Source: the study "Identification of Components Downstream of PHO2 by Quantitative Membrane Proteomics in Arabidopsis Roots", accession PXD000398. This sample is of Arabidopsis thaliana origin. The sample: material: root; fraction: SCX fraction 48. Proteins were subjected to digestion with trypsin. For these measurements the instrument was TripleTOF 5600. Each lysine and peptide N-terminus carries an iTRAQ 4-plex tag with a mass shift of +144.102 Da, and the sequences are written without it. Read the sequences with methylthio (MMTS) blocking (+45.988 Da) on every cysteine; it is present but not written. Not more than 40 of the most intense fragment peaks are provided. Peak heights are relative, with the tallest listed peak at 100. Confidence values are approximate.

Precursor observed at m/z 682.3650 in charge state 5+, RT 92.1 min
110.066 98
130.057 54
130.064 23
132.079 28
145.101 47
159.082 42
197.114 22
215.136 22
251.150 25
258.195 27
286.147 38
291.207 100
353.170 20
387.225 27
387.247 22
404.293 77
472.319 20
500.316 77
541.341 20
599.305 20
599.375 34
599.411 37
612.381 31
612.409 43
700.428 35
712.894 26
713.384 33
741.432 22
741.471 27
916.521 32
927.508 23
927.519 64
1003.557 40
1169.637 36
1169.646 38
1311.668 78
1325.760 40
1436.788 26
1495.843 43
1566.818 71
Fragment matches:
258.195  b1
404.293  y2
472.319  a3
500.316  b3
599.305  b10^2
700.428  b5
741.432  y5
916.521  b7
927.519  y6
1003.557  b8
1169.646  y8
1311.668  b11
1436.788  y11-NH3
1566.818  b14
Best candidate: IELVTTDSHGNIAAWTTQGVEIWEAHLK
Est. probability: 90%
Runners-up: n/a
Modifications: only the fixed ones
Elemental formula: C148[13C]6H239N39[15N]2O46
Monoisotopic mass: 3406.7765 Da
Bond coverage: 12 of 27
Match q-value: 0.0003
Measured neutral mass: 3406.789 Da
Stretches of unproven order: E2-L3, V4-T5, T6-D7, H9-G10, I12-A14, W15-V20, E21-I22, E24-H26, L27-K28